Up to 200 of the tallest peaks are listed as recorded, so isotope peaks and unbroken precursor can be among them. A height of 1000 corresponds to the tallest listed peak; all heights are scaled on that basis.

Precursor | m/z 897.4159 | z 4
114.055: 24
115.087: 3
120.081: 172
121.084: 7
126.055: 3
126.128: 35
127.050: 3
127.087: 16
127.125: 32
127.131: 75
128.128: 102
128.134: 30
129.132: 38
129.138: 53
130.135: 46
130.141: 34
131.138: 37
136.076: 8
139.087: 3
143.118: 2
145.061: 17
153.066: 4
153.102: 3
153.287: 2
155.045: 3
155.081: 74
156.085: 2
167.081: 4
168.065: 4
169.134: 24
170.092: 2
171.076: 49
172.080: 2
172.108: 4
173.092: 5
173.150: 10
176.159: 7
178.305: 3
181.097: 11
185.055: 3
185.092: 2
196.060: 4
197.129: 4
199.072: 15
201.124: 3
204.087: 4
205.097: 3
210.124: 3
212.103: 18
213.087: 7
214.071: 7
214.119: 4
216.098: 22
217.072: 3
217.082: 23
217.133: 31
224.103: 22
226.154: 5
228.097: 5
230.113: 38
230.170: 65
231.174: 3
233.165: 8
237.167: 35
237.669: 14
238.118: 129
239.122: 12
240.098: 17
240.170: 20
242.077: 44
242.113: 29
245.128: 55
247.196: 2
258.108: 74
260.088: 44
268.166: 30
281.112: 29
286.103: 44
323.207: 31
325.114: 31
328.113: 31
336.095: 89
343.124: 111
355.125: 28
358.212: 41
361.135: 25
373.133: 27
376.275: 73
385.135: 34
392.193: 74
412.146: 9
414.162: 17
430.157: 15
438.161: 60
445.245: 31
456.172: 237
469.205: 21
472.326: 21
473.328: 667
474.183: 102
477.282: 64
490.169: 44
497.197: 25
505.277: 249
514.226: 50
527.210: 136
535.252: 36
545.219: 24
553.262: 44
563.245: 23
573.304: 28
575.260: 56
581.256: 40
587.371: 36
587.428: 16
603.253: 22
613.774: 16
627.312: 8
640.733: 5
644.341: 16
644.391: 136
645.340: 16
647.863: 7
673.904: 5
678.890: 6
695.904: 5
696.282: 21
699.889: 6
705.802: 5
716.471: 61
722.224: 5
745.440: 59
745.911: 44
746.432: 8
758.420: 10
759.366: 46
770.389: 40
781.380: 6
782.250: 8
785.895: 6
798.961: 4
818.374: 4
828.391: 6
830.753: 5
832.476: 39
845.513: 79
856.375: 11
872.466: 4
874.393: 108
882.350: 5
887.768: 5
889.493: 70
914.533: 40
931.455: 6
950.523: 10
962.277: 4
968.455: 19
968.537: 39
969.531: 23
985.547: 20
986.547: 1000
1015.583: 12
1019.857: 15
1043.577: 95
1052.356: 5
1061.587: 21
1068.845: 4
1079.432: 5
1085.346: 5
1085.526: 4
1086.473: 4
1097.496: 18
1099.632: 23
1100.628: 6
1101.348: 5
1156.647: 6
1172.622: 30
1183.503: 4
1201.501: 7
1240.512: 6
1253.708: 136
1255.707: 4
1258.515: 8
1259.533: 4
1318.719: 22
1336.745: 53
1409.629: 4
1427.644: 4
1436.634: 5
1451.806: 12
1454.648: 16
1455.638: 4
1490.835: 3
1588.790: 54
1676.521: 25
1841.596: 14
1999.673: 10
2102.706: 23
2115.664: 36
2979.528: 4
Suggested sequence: [+42.0106]-AGSDTAPFLSQADDPDDGPVPGT[+79.9663]PGLPGSTGNPK[+229.1629] - 98%
Matched intensity: 68%; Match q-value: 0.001; Protein: Protein spinster homolog 1 (SPNS1, Q9H2V7); Protein positions: 2-35; Order taken from the database: P7-V20, P21-T23
Peak annotations: 376.28 y_1; 473.33 y_2; 237.17 y_2(2+); 587.37 y_3; 644.39 y_4; 745.44 y_5; 832.48 y_6; 889.49 y_7; 986.55 y_8; 1099.63 y_9; 1156.65 y_10; 1253.71 y_11; 1588.79 y_14; 114.06 b_1; 171.08 b_2; 258.11 b_3; 373.13 b_4; 474.18 b_5; 545.22 b_6; 872.47 y_7-NH3; 968.54 y_8-H2O; 1336.75 y_12-H3PO4; 745.91 y_14-H3PO4(2+); 785.90 y_14-H2O(2+); 153.07 b_2-H2O; 240.10 b_3-H2O; 355.13 b_4-H2O; 456.17 b_5-H2O; 527.21 b_6-H2O; 230.11 a_3; 127.05 internal-GS-H2O; 127.09 internal-GP-CO; 145.06 internal-GS; 155.08 internal-GP; 169.13 internal-PV-CO; 173.09 internal-TA; 185.09 internal-DP-CO; 197.13 internal-PV; 199.07 internal-DT-H2O; 201.12 internal-LS; 212.10 internal-NP; 213.09 internal-DP; 216.10 internal-SQ; 217.08 internal-DT; 217.13 internal-PF-CO; 224.10 internal-PGS-H2O; 242.08 internal-GSD-H2O; 242.11 internal-PGS; 245.13 internal-PF; 260.09 internal-GSD; 268.17 internal-PGL; 328.11 internal-DDP; 336.10 internal-PGT[+79.9663]; 358.21 internal-PFL; 361.14 internal-GSDT; 385.14 internal-PDDG; 430.16 internal-QADD; 445.25 internal-PFLS; 490.17 internal-PGT[+79.9663]PG; 514.23 internal-PGSTGN; 573.30 internal-PFLSQ; 581.26 internal-PDDGPV; 603.25 internal-PGT[+79.9663]PGL; 644.34 internal-PFLSQA; 120.08 F immonium; 230.17 cleaved tag; 126.13 reporter; 127.13 reporter; 127.13 reporter; 128.13 reporter; 128.13 reporter; 129.13 reporter; 129.14 reporter; 130.14 reporter; 130.14 reporter; 131.14 reporter; 121.08 F immonium iso1; 156.09 internal-GP iso1; 172.08 b_2 iso1; 231.17 cleaved tag iso1; 237.67 y_2(2+) iso1; 1100.63 y_9 iso1

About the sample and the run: The sample was prepared from Homo sapiens. Recorded for this sample: strain: hiPSC-derived retinal pigment epithelium (from IMR-90 fibroblast iPSCs); material: cells. Peptides were produced with trypsin as the protease. MS instrument: Q Exactive. Processing: isotope clusters collapsed and converted to charge 1; other peaks left as measured.